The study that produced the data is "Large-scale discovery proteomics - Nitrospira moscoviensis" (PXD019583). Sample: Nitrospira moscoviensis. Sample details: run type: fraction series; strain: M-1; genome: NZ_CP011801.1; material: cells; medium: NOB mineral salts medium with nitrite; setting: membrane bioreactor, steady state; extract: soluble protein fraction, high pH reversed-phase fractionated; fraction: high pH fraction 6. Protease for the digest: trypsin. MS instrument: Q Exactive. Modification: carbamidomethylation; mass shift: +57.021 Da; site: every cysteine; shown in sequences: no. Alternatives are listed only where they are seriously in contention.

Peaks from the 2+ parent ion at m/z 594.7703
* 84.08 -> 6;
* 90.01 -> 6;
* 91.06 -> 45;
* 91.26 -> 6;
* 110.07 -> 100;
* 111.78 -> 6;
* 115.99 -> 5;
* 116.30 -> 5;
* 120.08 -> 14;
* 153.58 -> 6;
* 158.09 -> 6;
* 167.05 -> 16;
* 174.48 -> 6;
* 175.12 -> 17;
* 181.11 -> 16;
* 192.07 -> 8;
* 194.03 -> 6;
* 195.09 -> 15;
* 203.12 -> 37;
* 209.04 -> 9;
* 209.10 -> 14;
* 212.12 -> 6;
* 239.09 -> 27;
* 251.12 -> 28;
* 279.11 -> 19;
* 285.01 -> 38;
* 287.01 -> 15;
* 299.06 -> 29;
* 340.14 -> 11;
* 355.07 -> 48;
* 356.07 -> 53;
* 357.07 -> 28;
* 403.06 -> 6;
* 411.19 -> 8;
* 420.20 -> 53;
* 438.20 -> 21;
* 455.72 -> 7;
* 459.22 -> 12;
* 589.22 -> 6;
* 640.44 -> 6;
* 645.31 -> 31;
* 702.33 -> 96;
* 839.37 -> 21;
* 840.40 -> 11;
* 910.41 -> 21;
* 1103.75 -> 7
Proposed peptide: FMAHGPCGGVR [99%]
Modified residues: only the fixed ones
Formula: C50H77N17O13S2
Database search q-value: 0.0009
Taxon: Nitrospira moscoviensis
Observed mass: 1187.526 Da
Fragment assignments:
* 84.08 -> 6 ?;
* 90.01 -> 6 ?;
* 91.06 -> 45 ?;
* 91.26 -> 6 ?;
* 110.07 -> 100 H immonium;
* 111.78 -> 6 ?;
* 115.99 -> 5 ?;
* 116.30 -> 5 ?;
* 120.08 -> 14 F immonium;
* 153.58 -> 6 ?;
* 158.09 -> 6 y1-NH3;
* 167.05 -> 16 ?;
* 174.48 -> 6 ?;
* 175.12 -> 17 y1;
* 181.11 -> 16 ?;
* 192.07 -> 8 ?;
* 194.03 -> 6 ?;
* 195.09 -> 15 ?;
* 203.12 -> 37 ?;
* 209.04 -> 9 ?;
* 209.10 -> 14 ?;
* 212.12 -> 6 ?;
* 239.09 -> 27 ?;
* 251.12 -> 28 a2;
* 279.11 -> 19 b2;
* 285.01 -> 38 ?;
* 287.01 -> 15 ?;
* 299.06 -> 29 ?;
* 340.14 -> 11 int. MAH;
* 355.07 -> 48 ?;
* 356.07 -> 53 ?;
* 357.07 -> 28 ?;
* 403.06 -> 6 ?;
* 411.19 -> 8 ?;
* 420.20 -> 53 y8^2;
* 438.20 -> 21 ?;
* 455.72 -> 7 y9^2;
* 459.22 -> 12 ?;
* 589.22 -> 6 ?;
* 640.44 -> 6 ?;
* 645.31 -> 31 y6;
* 702.33 -> 96 y7;
* 839.37 -> 21 ?;
* 840.40 -> 11 ?;
* 910.41 -> 21 ?;
* 1103.75 -> 7 ?